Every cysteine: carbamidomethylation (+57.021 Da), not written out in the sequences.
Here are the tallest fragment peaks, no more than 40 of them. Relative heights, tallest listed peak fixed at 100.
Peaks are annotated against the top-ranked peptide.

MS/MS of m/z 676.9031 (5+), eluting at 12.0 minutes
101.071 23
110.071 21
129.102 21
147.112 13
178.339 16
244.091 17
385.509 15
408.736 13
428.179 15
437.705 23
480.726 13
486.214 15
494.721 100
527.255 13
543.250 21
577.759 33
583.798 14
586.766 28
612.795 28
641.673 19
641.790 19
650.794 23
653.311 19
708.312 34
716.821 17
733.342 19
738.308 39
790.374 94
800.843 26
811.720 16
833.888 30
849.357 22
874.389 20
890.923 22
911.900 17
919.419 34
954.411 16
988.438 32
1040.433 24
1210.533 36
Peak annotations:
m/z 147.112: y1 +K
m/z 738.308: y6
m/z 1040.433: y9 +SSQ
m/z 1210.533: y11 +GL
m/z 790.374: y15++
m/z 527.255: y15+++
m/z 833.888: y16++ +S
m/z 890.923: y17++ +N
m/z 919.419: y18++ +G
m/z 874.389: b9
m/z 437.705: b9++
m/z 988.438: b10 +N
m/z 494.721: b10++
m/z 543.250: b11++ +P
m/z 586.766: b12++ +S
m/z 650.794: b13++ +Q
m/z 708.312: b14++ +D
m/z 800.843: b16++ +QG
m/z 129.102: y1-H2O
m/z 849.357: y7-NH3
m/z 733.342: y14-NH3++
m/z 486.214: b10-NH3++
m/z 577.759: b12-H2O++
m/z 641.790: b13-H2O++
m/z 244.091: QD internal
m/z 428.179: PSQD internal
m/z 101.071: imm. Q
m/z 110.071: imm. H
Assignment: GGQAHHGTQNPSQDQGNSPSGKGLSSQCSNTEK
Chance of being right: 0.90
Modifications: only the fixed ones; Formula: C132H210N48O55S; Calculated mass: 3379.4832 Da; Matched intensity: 80%; Cleavages seen: 14 of 32; Taxon: Homo sapiens; Observed mass: 3379.479 Da; Order not fixed by the main ion series: G1-Q9, P19-K22, G23-L24, S25-Q27, C28-E32

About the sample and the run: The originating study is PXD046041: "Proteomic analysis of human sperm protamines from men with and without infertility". Source organism: Homo sapiens. Conditions of this sample: material: sperm; extract: acid-extracted protamines, gel bands of protamine 1 and 2. Cleavage enzyme: trypsin. MS instrument: Orbitrap Fusion Lumos.